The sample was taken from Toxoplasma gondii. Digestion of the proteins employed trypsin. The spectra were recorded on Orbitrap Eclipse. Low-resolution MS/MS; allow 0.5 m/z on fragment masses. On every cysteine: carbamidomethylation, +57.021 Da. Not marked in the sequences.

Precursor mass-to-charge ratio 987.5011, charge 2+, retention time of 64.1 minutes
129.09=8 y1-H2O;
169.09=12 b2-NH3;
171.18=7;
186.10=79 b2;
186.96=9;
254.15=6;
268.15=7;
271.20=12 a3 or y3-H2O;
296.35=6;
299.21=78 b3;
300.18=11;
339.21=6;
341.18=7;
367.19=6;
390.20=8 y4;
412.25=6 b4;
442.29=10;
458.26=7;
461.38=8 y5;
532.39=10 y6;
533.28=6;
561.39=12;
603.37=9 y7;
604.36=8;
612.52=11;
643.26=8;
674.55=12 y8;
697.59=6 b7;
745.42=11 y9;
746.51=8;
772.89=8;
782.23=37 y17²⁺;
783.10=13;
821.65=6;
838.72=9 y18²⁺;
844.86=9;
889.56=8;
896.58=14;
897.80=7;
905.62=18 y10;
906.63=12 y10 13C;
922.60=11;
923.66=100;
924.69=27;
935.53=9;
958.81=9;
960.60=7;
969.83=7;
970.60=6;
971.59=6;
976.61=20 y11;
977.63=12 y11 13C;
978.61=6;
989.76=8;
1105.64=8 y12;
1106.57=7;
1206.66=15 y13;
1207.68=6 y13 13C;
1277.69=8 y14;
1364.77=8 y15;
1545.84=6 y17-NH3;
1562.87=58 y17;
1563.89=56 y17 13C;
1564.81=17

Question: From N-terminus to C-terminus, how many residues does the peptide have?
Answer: The peptide has 21 residues.

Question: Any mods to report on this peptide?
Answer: No modification to report.

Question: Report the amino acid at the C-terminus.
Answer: That is lysine (K).

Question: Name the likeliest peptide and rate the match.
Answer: ANILPTSATEACAAAAATAAK (confidence 99%)

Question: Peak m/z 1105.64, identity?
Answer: The ion y12 gives the peak at m/z 1105.64; it corresponds to the last 12 residues (EACAAAAATAAK), charge 1+.

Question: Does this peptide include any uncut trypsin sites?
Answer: The peptide contains none.

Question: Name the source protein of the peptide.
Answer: non-specific serine/threonine protein kinase (TGME49_289050, S8EWT9), residues 1782 to 1802.

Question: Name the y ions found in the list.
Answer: y4, y5, y6, y7, y8, y9, y10, y11, y12, y13, y14, y15, y17 and y18.